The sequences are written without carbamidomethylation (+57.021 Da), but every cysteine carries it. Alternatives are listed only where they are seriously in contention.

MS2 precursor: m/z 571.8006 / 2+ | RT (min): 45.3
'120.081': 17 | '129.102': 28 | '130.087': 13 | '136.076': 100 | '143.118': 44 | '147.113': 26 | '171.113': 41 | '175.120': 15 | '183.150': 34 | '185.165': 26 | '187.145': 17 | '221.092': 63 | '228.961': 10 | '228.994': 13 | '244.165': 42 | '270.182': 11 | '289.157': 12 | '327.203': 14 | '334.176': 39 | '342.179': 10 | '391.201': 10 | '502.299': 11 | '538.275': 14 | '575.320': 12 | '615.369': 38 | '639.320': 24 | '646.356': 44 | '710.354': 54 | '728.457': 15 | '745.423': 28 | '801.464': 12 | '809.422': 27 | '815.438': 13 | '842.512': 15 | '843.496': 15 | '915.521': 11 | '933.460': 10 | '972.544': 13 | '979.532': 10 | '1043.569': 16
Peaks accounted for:
m/z 136.076: immonium Y
m/z 221.092: b2
m/z 710.354: y6
m/z 646.356: y6-CH4SO
m/z 143.118: int. GL-CO
m/z 244.165: y2
m/z 171.113: int. GL
m/z 334.176: b3
m/z 745.423: y7-CH4SO
m/z 129.102: y1-H2O
m/z 809.422: y7
m/z 147.113: y1
m/z 639.320: y5
m/z 120.081: immonium F
m/z 538.275: y4
m/z 327.203: y3-CH4SO
m/z 130.087: y1-NH3
m/z 575.320: y5-CH4SO
m/z 270.182: int. GLV
m/z 391.201: y3
m/z 979.532: y9
Shortlist:
* YGLVATFM[+15.9949]PK | 99%
Mods: oxidation on M8
Error: +2.2 ppm
Explained intensity: 68%
Observed mass: 1141.587 Da
Stretches of unproven order: none

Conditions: Proteolysis: trypsin. Fragment spectra were generated by HCD and measured on Orbitrap Exploris 480.